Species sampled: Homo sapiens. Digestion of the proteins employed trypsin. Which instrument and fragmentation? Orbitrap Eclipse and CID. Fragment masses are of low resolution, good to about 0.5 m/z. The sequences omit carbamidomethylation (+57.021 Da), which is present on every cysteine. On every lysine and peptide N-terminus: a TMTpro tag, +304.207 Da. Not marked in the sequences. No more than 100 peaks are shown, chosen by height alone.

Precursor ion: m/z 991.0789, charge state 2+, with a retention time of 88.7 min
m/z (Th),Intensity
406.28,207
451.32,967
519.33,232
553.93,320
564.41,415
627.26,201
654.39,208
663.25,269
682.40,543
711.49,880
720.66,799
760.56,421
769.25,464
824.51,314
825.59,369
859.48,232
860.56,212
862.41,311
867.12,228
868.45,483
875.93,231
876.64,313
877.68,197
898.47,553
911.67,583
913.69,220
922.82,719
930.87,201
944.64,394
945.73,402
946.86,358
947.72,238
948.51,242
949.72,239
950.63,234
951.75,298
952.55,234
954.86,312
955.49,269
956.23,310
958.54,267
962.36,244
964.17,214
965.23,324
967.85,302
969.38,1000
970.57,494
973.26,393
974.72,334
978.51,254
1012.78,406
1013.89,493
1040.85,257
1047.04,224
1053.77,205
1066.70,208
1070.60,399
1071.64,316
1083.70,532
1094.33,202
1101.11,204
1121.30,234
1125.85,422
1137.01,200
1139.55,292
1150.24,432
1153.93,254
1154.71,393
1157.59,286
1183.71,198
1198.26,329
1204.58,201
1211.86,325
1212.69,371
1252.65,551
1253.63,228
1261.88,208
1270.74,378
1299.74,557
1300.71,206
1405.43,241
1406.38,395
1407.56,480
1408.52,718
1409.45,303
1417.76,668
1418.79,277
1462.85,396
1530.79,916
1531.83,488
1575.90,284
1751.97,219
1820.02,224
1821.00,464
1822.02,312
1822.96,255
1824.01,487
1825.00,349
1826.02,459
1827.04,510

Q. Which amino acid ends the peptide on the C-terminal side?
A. K, that is, lysine.

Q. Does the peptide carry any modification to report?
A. Nope.

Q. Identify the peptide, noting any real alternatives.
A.
1) TLYSEATSLFIK [very strong]

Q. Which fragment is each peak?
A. 451.32 (y1), 1530.79 (b11), 711.49 (y3), 1417.76 (b10), 911.67 (y5), 1299.74 (y9), 898.47 (b5), 1252.65 (b9-H2O), 682.40 (b3), 1083.70 (y7), 1531.83 (b11 M+1), 564.41 (y2), 1012.78 (y6), 1070.60 (b7), 1462.85 (y10), 1270.74 (b9), 1212.69 (y8), 1071.64 (b7 M+1), 824.51 (y4), 1139.55 (b8-H2O), 1157.59 (b8), 1575.90 (y11), 1418.79 (b10 M+1), 519.33 (b2), 1253.63 (b9-H2O M+1), 654.39 (a3), 1066.70 (y7-NH3), 406.28 (b1), 1300.71 (y9 M+1)

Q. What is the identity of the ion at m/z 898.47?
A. The peak at m/z 898.47 comes from b5, that is, the first 5 residues (TLYSE), charge 1+.

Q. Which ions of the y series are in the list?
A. y1, y2, y3, y4, y5, y6, y7, y8, y9, y10 and y11.

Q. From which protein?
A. Acyl-coenzyme A thioesterase THEM4 (THEM4, Q5T1C6), residues 221 to 232.